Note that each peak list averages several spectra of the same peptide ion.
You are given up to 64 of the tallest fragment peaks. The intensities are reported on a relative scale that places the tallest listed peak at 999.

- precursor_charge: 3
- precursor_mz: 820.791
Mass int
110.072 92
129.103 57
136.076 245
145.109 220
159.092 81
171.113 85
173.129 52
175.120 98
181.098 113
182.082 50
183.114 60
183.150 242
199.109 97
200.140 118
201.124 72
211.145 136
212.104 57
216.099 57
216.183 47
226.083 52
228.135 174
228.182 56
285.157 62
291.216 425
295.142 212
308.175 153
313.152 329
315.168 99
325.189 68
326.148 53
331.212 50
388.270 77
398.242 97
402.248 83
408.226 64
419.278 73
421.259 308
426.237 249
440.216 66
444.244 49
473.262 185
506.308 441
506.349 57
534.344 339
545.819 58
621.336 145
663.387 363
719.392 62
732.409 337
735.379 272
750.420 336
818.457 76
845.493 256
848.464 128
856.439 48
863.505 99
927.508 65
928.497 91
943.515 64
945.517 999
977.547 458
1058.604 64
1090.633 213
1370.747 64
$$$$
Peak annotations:
y1: 291.216
y2: 419.278
y3: 506.308
y4: 621.336
y5: 735.379
y6: 848.464
y7: 945.517
y7^2+: 473.262
y8: 1058.604
y11: 1370.747
b1: 308.175
b2: 421.259
b3: 534.344
b4: 663.387
b5: 750.420
b6: 863.505
b7: 977.547
b8: 1090.633
y2-17: 402.248
y7-18: 927.508
y7-17: 928.497
b5-18: 732.409
b6-18: 845.493
a3: 506.349
int(PT-28): 171.113
int(SI-28): 173.129
int(PT-18): 181.098
int(SI-18): 183.114
int(LP-28): 183.150
int(PT): 199.109
int(IN-28): 200.140
int(SI): 201.124
int(LP): 211.145
int(TN): 216.099
int(IN): 228.135
int(PTN-18): 295.142
int(PTN): 313.152
int(SIN): 315.168
int(NLP): 325.189
int(NLPT): 426.237
int(PLND): 440.216
immonium Y: 136.076
cleaved tag: 145.109
First choice: (+144.10)-YLIESINLPTNLPLNDSQK(+144.10) (0.99)
Residues whose order the peaks leave open: P9-N11

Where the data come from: Derived from Plasmodium falciparum. Spectra were acquired by HCD fragmentation.